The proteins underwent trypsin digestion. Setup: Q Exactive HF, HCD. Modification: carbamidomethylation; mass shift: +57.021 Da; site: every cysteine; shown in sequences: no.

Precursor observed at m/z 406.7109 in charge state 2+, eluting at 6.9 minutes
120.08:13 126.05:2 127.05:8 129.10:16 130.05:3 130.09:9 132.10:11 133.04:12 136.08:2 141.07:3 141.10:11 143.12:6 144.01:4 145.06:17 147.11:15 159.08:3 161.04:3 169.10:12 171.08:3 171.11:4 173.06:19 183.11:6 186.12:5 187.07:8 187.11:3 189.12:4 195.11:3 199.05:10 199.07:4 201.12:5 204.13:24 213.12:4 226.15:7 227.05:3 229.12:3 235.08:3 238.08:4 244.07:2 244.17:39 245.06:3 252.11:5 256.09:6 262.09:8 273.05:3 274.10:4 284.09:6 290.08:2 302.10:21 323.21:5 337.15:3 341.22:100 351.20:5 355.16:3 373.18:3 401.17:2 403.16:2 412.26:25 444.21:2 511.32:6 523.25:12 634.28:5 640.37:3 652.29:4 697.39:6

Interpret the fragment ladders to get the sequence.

Precursor record: m/z 406.7109 | charge 2+ | neutral mass 811.407 Da.

In the y series, reading runs from the C-terminus and begins at water plus a proton (19.018):
y1 147.11: +128.09 = K
y2 244.17: +97.06 = P
y3 341.22: +97.05 = P
y4 412.26: +71.04 = A
y5 511.32: +99.06 = V
y6 640.37: +129.05 = E
y7 697.39: +57.02 = G
MH+ minus the last y ion: 115.02 = tentatively D

b series, N-terminal end first, starting from the mass of a proton (1.007):
b2 173.06: +172.05 = a gap consistent with D + G
b3 302.10: +129.04 = E
b4 401.17: +99.07 = V

Partial sequence: [115.02 Da]GEVAPPK.

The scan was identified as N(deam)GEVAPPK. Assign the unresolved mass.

Gap 115.02 -> N(deam) (115.027)
Whole peptide: calculated 811.408 Da, measured 811.407.

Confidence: secure
Matched peaks:
- 341.22: y3
- 244.17: y2
- 412.26: y4
- 302.10: b3
- 173.06: b2
- 145.06: a2
- 129.10: y1-H2O
- 147.11: y1
- 169.10: int AP
- 141.10: int AP-CO
- 130.09: y1-NH3
- 187.07: int GE
- 226.15: y2-H2O
- 511.32: y5
- 697.39: y7
- 284.09: b3-H2O
- 143.12: int VA-CO
- 201.12: int EV-CO
- 323.21: y3-H2O
- 274.10: a3
- 171.11: int VA
- 640.37: y6
- 195.11: int PP
- 159.08: int GE-CO
- 229.12: int EV
- 401.17: b4